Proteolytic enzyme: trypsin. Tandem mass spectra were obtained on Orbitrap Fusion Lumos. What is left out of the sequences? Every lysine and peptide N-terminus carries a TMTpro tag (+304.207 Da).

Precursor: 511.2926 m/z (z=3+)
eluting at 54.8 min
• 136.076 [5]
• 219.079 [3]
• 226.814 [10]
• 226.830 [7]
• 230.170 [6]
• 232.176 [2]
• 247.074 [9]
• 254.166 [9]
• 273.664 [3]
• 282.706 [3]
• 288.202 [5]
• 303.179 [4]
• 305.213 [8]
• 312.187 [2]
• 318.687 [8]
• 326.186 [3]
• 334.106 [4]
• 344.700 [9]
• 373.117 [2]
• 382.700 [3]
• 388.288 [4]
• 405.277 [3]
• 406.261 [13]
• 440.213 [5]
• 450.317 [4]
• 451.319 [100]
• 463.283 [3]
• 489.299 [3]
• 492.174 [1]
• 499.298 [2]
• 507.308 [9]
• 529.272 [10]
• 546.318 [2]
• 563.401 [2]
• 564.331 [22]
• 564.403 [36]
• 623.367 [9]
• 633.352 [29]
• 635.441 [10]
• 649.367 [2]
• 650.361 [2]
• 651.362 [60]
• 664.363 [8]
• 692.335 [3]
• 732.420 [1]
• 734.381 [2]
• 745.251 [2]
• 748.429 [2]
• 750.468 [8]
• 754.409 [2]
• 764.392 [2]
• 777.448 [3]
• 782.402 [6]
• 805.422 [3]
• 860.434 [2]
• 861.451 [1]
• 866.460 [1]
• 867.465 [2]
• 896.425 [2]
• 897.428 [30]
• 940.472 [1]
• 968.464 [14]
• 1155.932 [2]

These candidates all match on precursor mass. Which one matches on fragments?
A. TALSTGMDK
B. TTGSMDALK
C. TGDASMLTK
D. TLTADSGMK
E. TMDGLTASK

B - TTGSMDALK. Match counts for b and y ions: 3 for A, 12 for B, 3 for C, 2 for D and 2 for E.

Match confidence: 0.99
Annotation: 219.079 int SM, 247.074 int MD, 282.706 y2++, 305.213 whole tag, 334.106 int SMD, 406.261 b1, 451.319 y1, 489.299 b2-H2O, 507.308 b2, 546.318 b3-H2O, 564.331 b3, 564.403 y2, 623.367 a4, 633.352 b4-H2O, 635.441 y3, 651.362 b4, 750.468 y4, 754.409 a5, 764.392 b5-H2O, 782.402 b5, 897.428 b6, 940.472 a7, 968.464 b7